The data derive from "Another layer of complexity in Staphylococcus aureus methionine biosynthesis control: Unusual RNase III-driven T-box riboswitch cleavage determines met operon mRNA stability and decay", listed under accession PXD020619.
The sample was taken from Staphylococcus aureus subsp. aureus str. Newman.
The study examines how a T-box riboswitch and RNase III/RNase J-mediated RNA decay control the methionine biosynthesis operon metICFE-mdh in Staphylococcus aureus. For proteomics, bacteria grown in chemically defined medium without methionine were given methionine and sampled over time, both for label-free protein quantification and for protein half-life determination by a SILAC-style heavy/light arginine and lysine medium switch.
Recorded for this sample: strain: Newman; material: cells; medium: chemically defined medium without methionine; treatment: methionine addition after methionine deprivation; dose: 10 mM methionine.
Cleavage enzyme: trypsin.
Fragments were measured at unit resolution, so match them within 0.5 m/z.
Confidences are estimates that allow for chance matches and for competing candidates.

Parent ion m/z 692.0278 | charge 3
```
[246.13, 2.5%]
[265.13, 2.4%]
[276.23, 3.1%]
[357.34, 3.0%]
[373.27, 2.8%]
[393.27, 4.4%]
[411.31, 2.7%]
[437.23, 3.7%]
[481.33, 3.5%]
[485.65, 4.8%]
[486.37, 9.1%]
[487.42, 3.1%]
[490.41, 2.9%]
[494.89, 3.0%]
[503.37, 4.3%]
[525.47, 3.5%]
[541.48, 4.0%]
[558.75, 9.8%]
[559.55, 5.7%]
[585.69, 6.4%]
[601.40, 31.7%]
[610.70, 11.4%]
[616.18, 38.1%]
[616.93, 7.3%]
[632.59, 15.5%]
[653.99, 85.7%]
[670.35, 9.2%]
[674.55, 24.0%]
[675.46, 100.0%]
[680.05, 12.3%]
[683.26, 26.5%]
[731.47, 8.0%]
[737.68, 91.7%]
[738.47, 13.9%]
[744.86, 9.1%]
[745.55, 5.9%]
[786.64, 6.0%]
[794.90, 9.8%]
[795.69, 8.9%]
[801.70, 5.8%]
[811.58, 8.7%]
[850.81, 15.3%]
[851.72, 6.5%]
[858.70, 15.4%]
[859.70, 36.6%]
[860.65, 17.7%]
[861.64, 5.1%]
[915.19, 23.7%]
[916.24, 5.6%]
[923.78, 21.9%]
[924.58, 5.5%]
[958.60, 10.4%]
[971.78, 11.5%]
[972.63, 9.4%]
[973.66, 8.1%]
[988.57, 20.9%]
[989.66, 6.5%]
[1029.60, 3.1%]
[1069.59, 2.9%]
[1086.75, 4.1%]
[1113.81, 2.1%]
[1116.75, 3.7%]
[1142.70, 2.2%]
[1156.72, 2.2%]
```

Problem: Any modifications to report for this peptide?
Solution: No modifications to list.

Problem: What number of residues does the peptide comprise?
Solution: 17 amino acid residues.

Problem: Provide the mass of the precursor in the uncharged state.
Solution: Neutral mass: 2073.062 Da; formula: (m/z − 1.00728) × 3.

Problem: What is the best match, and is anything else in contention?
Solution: DLKEDPIFKQEVENLEK - confident, 99%

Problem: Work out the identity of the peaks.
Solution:
mz,ion
737.68,y12^2+
653.99,y16^3+
616.18,y15^3+
859.70,y14^2+
601.40,b5
923.78,y15^2+
988.57,y8
632.59,y10^2+
680.05,y11-H2O^2+
958.60,b8
558.75,y9^2+
794.90,y13^2+
811.58,b7
731.47,y6
989.66,y8 isotope
503.37,y4
1086.75,b9
1116.75,y9
276.23,y2
357.34,b3
494.89,y8^2+

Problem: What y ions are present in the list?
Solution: y2, y4, y6, y8, y9, y10, y12, y13, y14, y15 and y16.